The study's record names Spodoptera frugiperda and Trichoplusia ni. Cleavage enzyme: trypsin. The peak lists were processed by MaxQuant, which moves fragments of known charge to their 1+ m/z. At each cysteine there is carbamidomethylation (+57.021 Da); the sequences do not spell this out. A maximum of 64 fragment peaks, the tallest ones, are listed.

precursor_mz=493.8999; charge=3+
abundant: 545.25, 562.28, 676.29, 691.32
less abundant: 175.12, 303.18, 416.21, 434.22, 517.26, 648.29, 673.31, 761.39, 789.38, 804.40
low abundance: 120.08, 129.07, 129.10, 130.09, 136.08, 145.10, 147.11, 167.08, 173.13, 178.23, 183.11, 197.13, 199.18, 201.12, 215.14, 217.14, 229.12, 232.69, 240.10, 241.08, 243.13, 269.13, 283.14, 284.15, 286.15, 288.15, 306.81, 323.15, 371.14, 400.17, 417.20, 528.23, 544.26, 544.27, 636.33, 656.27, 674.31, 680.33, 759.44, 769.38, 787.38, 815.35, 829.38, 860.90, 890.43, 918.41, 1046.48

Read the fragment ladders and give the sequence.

The precursor m/z of 493.8999 at charge 3+ translates to a neutral mass of 1478.678 Da.

y series, read from the C-terminus, beginning at water plus a proton (19.018):
y1 175.12: +156.10 = R
y2 303.18: +128.06 = Q
y3 434.22: +131.04 = M
y4 562.28: +128.06 = Q
y5 691.32: +129.04 = E
y6 804.40: +113.08 = L/I
Subtracting the last y ion from MH+: 675.29 = a gap of unknown composition

From a start of one proton (1.007), the b ions read from the N-terminal end:
b2 288.15: +287.14 = possibly M + R, or T + W
b3 416.21: +128.06 = Q
b4 545.25: +129.04 = E
b5 676.29: +131.04 = M
b6 789.38: +113.09 = L/I
b7 918.41: +129.03 = E
b8 1046.48: +128.07 = Q
From the last b ion up to MH+ less water: 415.19 = a gap of unknown composition

Combined: <287.14>QEMLEQMQR. These steps give only the mass of each gap. L stands for leucine or isoleucine, which have the same mass.

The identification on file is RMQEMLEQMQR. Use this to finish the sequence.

RM weighs 287.142, for the gap of 287.14.
Whole peptide: calculated 1478.679 Da, measured 1478.678.

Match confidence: 99%
Annotated peaks: y1 = 175.12; int. LE-CO = 215.14; int. LE = 243.13; y2-NH3 = 286.15; b2 = 288.15; y2 = 303.18; b3 = 416.21; y3 = 434.22; a4 = 517.26; y4-H2O = 544.26; b4 = 545.25; y4 = 562.28; a5 = 648.29; y5-H2O = 673.31; b5 = 676.29; y5 = 691.32; a6 = 761.39; y6-NH3 = 787.38; b6 = 789.38; y6 = 804.40; b7 = 918.41; b8 = 1046.48